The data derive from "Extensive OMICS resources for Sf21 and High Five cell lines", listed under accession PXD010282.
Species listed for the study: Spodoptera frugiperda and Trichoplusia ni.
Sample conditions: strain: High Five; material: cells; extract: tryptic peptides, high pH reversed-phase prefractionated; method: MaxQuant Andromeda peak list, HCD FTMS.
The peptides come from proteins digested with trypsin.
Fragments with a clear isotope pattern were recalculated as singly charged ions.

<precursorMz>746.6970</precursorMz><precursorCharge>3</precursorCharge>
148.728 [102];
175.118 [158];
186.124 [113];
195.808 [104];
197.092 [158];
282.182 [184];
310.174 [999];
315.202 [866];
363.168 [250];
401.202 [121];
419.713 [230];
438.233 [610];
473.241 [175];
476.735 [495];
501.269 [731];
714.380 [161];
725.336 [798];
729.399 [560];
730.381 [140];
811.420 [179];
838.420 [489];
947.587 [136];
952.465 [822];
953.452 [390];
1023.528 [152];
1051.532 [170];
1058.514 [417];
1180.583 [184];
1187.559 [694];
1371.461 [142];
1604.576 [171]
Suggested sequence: RHSETNLNVENTENVGEPAK (confidence 90%)
Calculated mass: 2237.0673 Da
Precursor error: +0.9 ppm
Share of listed intensity explained: 58%
Cleavages seen: 8 of 19
Protein match: Monocarboxylate transporter 14-like (LOC113493789, A0A7E5VH19)
Protein's organism: Trichoplusia ni
Residues the ladder does not order: R1-N6, N11-E13, N14-V15, G16-E17, P18-K20
Peaks accounted for: 315.202 (y3) | 363.168 (b6^2) | 419.713 (b7^2) | 476.735 (b8^2) | 501.269 (y5) | 714.380 (y7) | 725.336 (b6) | 838.420 (b7) | 952.465 (b8) | 1051.532 (b9) | 1058.514 (y10) | 1180.583 (b10) | 1187.559 (y11)